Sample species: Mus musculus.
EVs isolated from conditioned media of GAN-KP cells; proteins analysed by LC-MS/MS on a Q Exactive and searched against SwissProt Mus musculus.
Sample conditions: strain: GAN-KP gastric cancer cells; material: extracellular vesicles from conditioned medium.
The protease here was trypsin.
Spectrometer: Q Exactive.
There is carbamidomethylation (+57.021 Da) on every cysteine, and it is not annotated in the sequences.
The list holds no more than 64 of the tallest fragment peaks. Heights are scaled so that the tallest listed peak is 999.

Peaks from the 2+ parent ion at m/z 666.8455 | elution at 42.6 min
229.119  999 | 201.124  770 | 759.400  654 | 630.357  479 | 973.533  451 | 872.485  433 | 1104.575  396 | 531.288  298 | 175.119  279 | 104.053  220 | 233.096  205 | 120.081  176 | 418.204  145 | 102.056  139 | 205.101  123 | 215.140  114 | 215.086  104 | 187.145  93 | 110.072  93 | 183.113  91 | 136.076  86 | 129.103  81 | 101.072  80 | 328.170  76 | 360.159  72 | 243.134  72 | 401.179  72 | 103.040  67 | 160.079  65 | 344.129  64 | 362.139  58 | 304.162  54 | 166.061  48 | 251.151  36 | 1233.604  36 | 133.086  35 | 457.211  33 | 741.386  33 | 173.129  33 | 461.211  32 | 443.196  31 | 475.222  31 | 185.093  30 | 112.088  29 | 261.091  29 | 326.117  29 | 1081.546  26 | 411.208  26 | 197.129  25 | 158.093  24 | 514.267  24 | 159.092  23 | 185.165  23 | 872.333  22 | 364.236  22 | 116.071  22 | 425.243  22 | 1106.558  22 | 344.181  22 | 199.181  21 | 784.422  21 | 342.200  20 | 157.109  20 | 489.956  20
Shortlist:
- VEMTLEVLNER: firm
Molecular formula: C56H97N15O20S | Calculated monoisotopic mass: 1331.6755 Da | Precursor error: +0.7 ppm | Share of listed intensity explained: 83% | Bonds covered: 9 of 10 | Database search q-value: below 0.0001 | Species: Mus musculus | Order taken from the database: V1-E2
Peak assignments: immonium E (102.056), immonium M (104.053), immonium R-NH3 (112.088), y1-H2O (157.109), y1-NH3 (158.093), y1 (175.119), int. TL-CO (187.145), int. TL-H2O (197.129), a2 (201.124), int. MT-CO (205.101), int. MT-H2O (215.086), int. TL (215.140), b2 (229.119), int. MT (233.096), int. LE (243.134), int. EM (261.091), y2 (304.162), int. LEV (342.200), int. EMT-H2O (344.129), int. TLE (344.181), b3 (360.159), int. EMT (362.139), y3-NH3 (401.179), y3 (418.204), b4-H2O (443.196), b4 (461.211), int. EMTL (475.222), y4-NH3 (514.267), y4 (531.288), y5 (630.357), y6-H2O (741.386), y6 (759.400), y7 (872.485), y8 (973.533), y9 (1104.575)